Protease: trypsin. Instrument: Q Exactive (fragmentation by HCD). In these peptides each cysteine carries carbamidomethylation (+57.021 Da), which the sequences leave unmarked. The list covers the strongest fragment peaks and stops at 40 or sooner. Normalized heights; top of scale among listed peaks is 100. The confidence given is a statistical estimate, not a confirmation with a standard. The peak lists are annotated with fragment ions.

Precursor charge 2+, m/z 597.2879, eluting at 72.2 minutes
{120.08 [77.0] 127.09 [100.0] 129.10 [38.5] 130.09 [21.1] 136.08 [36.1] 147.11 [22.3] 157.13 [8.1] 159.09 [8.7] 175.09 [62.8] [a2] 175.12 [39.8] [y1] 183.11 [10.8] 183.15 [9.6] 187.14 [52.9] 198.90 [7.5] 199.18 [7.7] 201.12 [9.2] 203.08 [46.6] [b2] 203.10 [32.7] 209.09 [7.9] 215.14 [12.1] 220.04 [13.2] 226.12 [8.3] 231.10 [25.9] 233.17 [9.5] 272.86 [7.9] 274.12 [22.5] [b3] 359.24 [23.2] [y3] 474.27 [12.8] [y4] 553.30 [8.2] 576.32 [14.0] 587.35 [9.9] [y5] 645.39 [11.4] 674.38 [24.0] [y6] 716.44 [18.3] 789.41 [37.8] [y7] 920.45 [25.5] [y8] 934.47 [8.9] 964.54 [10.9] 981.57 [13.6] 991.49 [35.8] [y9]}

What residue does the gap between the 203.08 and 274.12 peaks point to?
Between the peaks lies a gap of 71.04, matching alanine (A), for which the residue mass is 71.04.

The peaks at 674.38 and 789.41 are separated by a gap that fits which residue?
A difference of 115.03 is observed; it matches aspartate (D), residue mass 115.03.

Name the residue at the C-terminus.
Arginine [R].

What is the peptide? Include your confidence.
{"AMAMDSLDIAR": "almost certain, 99%"}

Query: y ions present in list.
y1, y3, y4, y5, y6, y7, y8 and y9.

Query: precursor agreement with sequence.
Referenced to the computed m/z of 597.2863, the error is +2.7 ppm.